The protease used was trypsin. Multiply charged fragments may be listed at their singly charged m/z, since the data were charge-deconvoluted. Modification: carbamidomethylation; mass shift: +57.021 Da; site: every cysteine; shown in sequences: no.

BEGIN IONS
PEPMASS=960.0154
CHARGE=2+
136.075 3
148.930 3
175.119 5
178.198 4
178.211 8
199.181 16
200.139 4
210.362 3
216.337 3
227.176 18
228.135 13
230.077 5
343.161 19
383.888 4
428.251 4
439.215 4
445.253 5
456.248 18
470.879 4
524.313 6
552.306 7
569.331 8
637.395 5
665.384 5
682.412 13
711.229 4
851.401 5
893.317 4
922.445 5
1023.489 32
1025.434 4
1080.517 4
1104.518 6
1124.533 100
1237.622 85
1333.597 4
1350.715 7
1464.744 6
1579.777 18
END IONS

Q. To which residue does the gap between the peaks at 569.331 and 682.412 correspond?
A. With a residue mass of 113.084, leucine or isoleucine (L/I) matches the gap of 113.081.

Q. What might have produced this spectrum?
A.
1. ILLDNLITTANYEQAAR: 99%

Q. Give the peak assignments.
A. 136.075 = Y immonium, 175.119 = y_1, 199.181 = a_2, 200.139 = int(NL-CO), 227.176 = b_2, 228.135 = int(NL), 230.077 = int(DN), 343.161 = int(LDN), 445.253 = y_4, 456.248 = int(LLDN), 552.306 = b_5-NH3, 569.331 = b_5, 665.384 = b_6-NH3, 682.412 = b_6, 851.401 = y_7, 922.445 = y_8, 1023.489 = y_9, 1124.533 = y_10, 1237.622 = y_11, 1350.715 = y_12, 1464.744 = y_13, 1579.777 = y_14